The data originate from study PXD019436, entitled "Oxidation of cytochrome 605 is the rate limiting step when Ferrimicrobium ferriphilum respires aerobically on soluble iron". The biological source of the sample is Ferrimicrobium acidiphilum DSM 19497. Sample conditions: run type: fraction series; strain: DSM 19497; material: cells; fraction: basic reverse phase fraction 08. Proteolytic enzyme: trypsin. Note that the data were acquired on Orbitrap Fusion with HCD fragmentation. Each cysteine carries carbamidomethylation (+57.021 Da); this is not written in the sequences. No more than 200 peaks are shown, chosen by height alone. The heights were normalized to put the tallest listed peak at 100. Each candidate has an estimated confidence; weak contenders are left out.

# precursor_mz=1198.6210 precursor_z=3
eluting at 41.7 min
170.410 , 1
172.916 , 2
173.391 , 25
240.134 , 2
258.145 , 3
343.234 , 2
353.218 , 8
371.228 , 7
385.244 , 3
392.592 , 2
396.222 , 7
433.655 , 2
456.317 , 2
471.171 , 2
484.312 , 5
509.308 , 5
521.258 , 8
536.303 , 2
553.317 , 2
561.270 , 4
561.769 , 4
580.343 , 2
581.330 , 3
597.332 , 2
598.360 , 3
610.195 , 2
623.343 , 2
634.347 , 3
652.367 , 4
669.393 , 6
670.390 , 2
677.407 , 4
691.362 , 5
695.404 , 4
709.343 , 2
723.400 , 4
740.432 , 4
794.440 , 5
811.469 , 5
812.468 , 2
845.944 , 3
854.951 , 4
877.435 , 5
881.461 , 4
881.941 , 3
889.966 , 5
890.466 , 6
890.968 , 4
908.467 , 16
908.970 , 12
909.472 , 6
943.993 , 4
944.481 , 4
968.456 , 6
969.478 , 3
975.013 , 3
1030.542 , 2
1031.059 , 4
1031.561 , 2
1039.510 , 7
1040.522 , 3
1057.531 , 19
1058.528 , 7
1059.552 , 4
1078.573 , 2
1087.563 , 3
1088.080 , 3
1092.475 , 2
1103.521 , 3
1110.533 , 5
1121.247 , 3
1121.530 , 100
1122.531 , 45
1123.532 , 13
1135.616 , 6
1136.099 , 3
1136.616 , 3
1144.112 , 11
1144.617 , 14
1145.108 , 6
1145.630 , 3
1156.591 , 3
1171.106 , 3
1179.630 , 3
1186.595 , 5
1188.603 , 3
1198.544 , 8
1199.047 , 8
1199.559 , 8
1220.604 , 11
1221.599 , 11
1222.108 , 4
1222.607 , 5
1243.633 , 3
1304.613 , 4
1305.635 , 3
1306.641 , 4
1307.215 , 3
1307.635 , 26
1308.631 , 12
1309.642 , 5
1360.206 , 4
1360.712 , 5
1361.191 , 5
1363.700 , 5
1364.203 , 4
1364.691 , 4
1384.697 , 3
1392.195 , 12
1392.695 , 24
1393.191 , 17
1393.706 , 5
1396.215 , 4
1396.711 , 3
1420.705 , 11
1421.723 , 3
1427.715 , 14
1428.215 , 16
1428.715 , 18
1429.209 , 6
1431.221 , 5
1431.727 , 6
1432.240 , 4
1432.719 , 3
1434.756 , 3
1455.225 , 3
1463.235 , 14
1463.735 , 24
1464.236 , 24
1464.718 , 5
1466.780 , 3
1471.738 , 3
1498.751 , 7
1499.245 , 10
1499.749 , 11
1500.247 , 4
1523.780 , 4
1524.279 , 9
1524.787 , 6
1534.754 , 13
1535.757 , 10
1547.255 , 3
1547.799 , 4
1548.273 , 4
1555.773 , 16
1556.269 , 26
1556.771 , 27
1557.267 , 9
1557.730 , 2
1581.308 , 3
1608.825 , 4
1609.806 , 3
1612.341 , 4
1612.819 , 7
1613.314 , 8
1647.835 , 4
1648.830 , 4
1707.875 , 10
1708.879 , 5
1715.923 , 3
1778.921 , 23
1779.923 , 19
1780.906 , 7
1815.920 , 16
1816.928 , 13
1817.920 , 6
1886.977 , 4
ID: AVSLLNAAAGNGIAHTM[+15.9949]VAPALNLSVPM[+15.9949]WGLSGTEK
Estimated confidence: 99%
Elemental formula: C157H257N43O49S2 | Calculated monoisotopic mass: 3592.8382 Da | Bonds covered: 21 of 35 | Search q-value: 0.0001 | Species: Ferrimicrobium acidiphilum | Neutral mass: 3592.841 Da | Residues whose order the peaks leave open: A1-S3, N11-M17, P20-A21, P27-M28, S32-K36
Peak annotations:
1121.530	y10
1122.531	y10 isotope
1556.771	y31++ 2nd isotope
1556.269	y31++ isotope
1307.635	y12
1463.735	y29++ isotope
1464.236	y29++ 2nd isotope
1392.695	y27++ isotope
1778.921	b19
1779.923	b19 isotope
1057.531	y10-CH4SO
1428.715	y28++ 2nd isotope
1393.191	y27++ 2nd isotope
1815.920	y17
908.467	y17++
1428.215	y28++ isotope
1555.773	y31++
1427.715	y28++
1463.235	y29++
1144.617	b24++ isotope
1534.754	y14
1816.928	y17 isotope
1123.532	y10 2nd isotope
908.970	y17++ isotope
1308.631	y12 isotope
1392.195	y27++
1144.112	b24++
1499.749	y30++ 2nd isotope
1420.705	y13
1220.604	y11
1221.599	y11 isotope
1707.875	b18
1535.757	y14 isotope
1499.245	y30++ isotope
1557.267	y31++ 3rd isotope
1524.279	y31-CH4SO++ isotope
521.258	y5
353.218	b4-H2O
1498.751	y30++
1058.528	y10-CH4SO isotope
396.222	internal PALN
371.228	b4
669.393	b7
909.472	y17++ 2nd isotope
1429.209	y28++ 3rd isotope
890.466	b19++ isotope
1524.787	y31-CH4SO++ 2nd isotope
1135.616	b13-NH3
1817.920	y17 2nd isotope
691.362	y7
1708.879	b18 isotope
1363.700	y26++
811.469	b9
484.312	b5
889.966	b19++
877.435	y8
1360.712	y27-CH4SO++ isotope
1222.607	y11 2nd isotope
794.440	b9-NH3
1309.642	y12 2nd isotope
509.308	internal PALNL
561.270	y10++
1523.780	y31-CH4SO++
1360.206	y27-CH4SO++
1500.247	y30++ 3rd isotope
1608.825	b17
740.432	b8
561.769	y10++ isotope
1648.830	y15 isotope
1647.835	y15
1364.203	y26++ isotope
1612.341	y32++
881.461	b19-NH3++
1886.977	y18
890.968	b19++ 2nd isotope
723.400	b8-NH3
652.367	b7-NH3
943.993	y18++
1136.616	b13-NH3 isotope
258.145	b3
598.360	b6
634.347	y6
1103.521	y10-H2O
845.944	b18-NH3++
1243.633	y12-CH4SO
581.330	b6-NH3
1547.255	y31-NH3++
1087.563	b23++
1471.738	b30-H2O++
456.317	a5
1030.542	b22++
670.390	b7 isotope
1078.573	b23-H2O++
580.343	b6-H2O
812.468	b9 isotope
343.234	a4
240.134	b3-H2O